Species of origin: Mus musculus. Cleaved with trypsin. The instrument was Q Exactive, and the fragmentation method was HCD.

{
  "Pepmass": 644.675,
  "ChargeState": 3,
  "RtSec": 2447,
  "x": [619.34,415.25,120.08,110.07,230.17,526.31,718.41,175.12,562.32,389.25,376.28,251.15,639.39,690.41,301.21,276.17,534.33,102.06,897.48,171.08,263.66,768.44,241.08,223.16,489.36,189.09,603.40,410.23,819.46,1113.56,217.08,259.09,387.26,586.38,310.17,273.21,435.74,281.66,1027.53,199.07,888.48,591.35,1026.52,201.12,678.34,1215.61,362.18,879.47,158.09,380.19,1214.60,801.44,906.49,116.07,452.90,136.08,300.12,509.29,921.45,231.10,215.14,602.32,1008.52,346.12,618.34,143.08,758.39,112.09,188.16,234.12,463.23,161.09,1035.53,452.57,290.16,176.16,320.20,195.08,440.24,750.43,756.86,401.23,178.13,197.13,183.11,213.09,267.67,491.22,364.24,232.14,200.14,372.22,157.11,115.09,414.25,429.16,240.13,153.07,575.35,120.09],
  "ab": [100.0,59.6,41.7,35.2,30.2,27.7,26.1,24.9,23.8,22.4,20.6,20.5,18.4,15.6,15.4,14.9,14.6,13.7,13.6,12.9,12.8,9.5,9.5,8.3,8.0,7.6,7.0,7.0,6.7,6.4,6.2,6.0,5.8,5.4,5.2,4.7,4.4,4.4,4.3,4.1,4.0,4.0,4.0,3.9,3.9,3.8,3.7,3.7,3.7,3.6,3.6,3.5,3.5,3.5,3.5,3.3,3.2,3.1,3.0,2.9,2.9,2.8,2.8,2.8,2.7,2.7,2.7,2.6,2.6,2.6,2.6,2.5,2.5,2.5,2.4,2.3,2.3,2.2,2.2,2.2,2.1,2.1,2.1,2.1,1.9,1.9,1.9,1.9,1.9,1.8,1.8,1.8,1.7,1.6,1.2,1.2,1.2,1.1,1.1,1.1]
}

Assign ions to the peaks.
* 175.12 = y1
* 276.17 = y2
* 389.25 = y3
* 526.31 = y4
* 263.66 = y4²⁺
* 639.39 = y5
* 320.20 = y5²⁺
* 768.44 = y6
* 897.48 = y7
* 1026.52 = y8
* 1113.56 = y9
* 1214.60 = y10
* 301.21 = b1
* 415.25 = b2
* 562.32 = b3
* 619.34 = b4
* 718.41 = b5
* 819.46 = b6
* 906.49 = b7
* 1035.53 = b8
* 157.11 = y1-H2O
* 158.09 = y1-NH3
* 372.22 = y3-NH3
* 509.29 = y4-NH3
* 750.43 = y6-H2O
* 879.47 = y7-H2O
* 440.24 = y7-H2O²⁺
* 1008.52 = y8-H2O
* 602.32 = b4-NH3
* 801.44 = b6-H2O
* 888.48 = b7-H2O
* 273.21 = a1
* 387.26 = a2
* 534.33 = a3
* 591.35 = a4
* 690.41 = a5
* 161.09 = internal-TS-CO
* 171.08 = internal-TS-H2O
* 183.11 = internal-VT-H2O
* 189.09 = internal-TS
* 197.13 = internal-LT-H2O
* 199.07 = internal-SE-H2O
* 201.12 = internal-VT
* 215.14 = internal-LT
* 217.08 = internal-SE
* 223.16 = internal-LH-CO
* 231.10 = internal-EE-CO
* 241.08 = internal-EE-H2O
* 251.15 = internal-LH
* 259.09 = internal-EE
* 346.12 = internal-SEE
* 362.18 = internal-ELH-H2O
* 364.24 = internal-LHL
* 380.19 = internal-ELH
* 102.06 = E immonium
* 110.07 = H immonium
* 112.09 = R-NH3 immonium
* 120.08 = F immonium
* 230.17 = intact tag
* 1027.53 = y8 13C
* 1215.61 = y10 13C

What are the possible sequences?
[TMT6plex]-ANFGVTSEEELHLTR
Certainty: 0.99

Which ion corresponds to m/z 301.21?
The ion b1 gives the peak at m/z 301.21; it corresponds to the first residue (A), charge 1+.

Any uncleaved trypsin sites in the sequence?
No site was missed.

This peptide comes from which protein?
Ryanodine receptor 1 (Ryr1, E9PZQ0), residues 2663 to 2677.